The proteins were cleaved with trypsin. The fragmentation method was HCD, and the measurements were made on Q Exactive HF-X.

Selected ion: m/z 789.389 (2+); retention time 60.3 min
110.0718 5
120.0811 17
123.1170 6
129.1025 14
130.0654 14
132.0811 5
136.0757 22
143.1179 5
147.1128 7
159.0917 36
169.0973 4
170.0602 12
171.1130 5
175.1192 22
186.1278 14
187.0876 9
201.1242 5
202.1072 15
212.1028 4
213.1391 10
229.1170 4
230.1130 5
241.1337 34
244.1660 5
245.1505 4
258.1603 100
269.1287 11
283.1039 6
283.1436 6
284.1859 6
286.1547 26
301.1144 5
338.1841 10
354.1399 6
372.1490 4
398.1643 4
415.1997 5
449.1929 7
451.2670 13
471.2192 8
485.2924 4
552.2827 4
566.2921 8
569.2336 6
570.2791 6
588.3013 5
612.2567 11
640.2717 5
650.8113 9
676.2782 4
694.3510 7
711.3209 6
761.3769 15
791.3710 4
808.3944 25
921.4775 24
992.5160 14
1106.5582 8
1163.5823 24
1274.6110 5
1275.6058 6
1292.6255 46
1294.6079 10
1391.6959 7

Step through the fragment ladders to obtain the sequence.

From precursor m/z 789.389 and charge 2+, the neutral mass comes to 1576.763 Da.

y ladder (C-terminus first), start = water + proton (19.018):
y1 175.1192: +156.1014 = R
y2 338.1841: +163.0649 = Y
y3 451.2670: +113.0829 = L/I
y4 566.2921: +115.0251 = D
y5 694.3510: +128.0589 = Q
y6 808.3944: +114.0434 = N
y7 921.4775: +113.0831 = L/I
y8 992.5160: +71.0385 = A
y9 1106.5582: +114.0422 = N
y10 1163.5823: +57.0241 = G
y11 1292.6255: +129.0432 = E
y12 1391.6959: +99.0704 = V
From the final y ion to the full peptide (MH+): 186.07 = W

The b series goes from the N-terminus, and its starting value is a proton (1.007):
b2 286.1547: +285.1474 = perhaps E + R, or V + W (order unknown)
b3 415.1997: +129.0450 = E

Match = WVEGNALNQDLYR, mass (calc.) = 1576.763 Da. The steps do not tell L from I, so the letters chosen there are not shown by the ladders.

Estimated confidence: 99%
Explained peaks: [(136.0757, "immonium Y"), (159.0917, "immonium W"), (175.1192, "y(1)+"), (201.1242, "int(VE-CO)"), (229.1170, "int(VE)"), (258.1603, "a(2)+"), (283.1039, "int(EGN-H2O)"), (286.1547, "b(2)+"), (301.1144, "int(EGN)"), (338.1841, "y(2)+"), (372.1490, "int(EGNA)"), (415.1997, "b(3)+"), (451.2670, "y(3)+"), (471.2192, "int(LNQD)"), (566.2921, "y(4)+"), (569.2336, "b(5)-NH3+"), (640.2717, "b(6)-NH3+"), (694.3510, "y(5)+"), (791.3710, "y(6)-NH3+"), (808.3944, "y(6)+"), (921.4775, "y(7)+"), (992.5160, "y(8)+"), (1106.5582, "y(9)+"), (1163.5823, "y(10)+"), (1274.6110, "y(11)-H2O+"), (1275.6058, "y(11)-NH3+"), (1292.6255, "y(11)+"), (1391.6959, "y(12)+")]